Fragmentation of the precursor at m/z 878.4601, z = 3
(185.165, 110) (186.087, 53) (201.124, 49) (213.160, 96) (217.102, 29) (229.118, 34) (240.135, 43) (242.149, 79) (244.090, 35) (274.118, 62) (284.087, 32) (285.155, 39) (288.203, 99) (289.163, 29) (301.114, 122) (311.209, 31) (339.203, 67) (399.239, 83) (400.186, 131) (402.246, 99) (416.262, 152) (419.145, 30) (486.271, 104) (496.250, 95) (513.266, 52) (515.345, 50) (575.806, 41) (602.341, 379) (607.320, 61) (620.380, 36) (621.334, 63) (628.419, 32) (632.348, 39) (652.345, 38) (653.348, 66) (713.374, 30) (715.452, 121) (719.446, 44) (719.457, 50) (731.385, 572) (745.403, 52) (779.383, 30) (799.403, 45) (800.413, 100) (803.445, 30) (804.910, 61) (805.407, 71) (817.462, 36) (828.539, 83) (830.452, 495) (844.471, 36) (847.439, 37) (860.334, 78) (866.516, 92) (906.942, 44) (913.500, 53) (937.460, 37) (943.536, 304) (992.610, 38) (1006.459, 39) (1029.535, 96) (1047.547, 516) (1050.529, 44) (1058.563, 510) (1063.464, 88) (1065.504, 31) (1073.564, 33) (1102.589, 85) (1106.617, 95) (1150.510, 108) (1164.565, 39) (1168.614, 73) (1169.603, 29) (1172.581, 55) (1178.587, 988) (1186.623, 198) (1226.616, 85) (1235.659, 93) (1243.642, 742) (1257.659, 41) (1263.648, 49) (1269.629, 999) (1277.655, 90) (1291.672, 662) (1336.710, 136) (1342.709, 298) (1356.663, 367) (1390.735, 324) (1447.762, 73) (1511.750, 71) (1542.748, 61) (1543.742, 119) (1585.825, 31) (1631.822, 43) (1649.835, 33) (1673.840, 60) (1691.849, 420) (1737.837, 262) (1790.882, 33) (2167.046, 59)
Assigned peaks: 288.203: y2 +IR; 416.262: y3 +Q; 602.341: y4 +W; 731.385: y5 +E; 830.452: y6 +V; 943.536: y7 +L; 1058.563: y8 +D; 1186.623: y9 +Q; 1243.642: y10 +G; 1342.709: y11 +V; 242.149: b2 +LQ; 607.320: b5 +VEH; 803.445: b7 +PV; 1047.547: b9 +TE[Methyl]; 1178.587: b10 +M; 1291.672: b11 +I; 1390.735: b12 +V; 1447.762: b13 +G; 399.239: y3-NH3; 713.374: y5-H2O; 1168.614: y9-H2O; 1169.603: y9-NH3; 1226.616: y10-NH3; 1073.564: y18-H2O++; 1029.535: b9-H2O; 185.165: int. IV-CO; 186.087: int. GQ; 201.124: int. VT; 213.160: int. IV; 229.118: int. VE; 244.090: int. QD; 285.155: int. VGQ; 301.114: int. GQD; 400.186: int. VGQD
Rank 1: LQVEHPVTE[Methyl]MIVGQDLVEWQIR, 0.50 or LQVE[Methyl]HPVTEMIVGQDLVEWQIR, 0.35 or anything else, 0.15
The site of the modification is ambiguous.
Precursor neutral mass: 2632.358 Da

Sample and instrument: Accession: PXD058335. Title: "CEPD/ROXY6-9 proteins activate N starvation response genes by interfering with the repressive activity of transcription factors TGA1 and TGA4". The analysed material came from Arabidopsis thaliana. Sample conditions: strain: Col-0; material: root; treatment: biotin 150 µM, 1 h; extract: streptavidin pull-down of biotinylated proteins. enzyme=trypsin. Spectra were acquired on Q Exactive HF. Where isotope peaks gave a fragment's charge, it was converted to its singly charged m/z.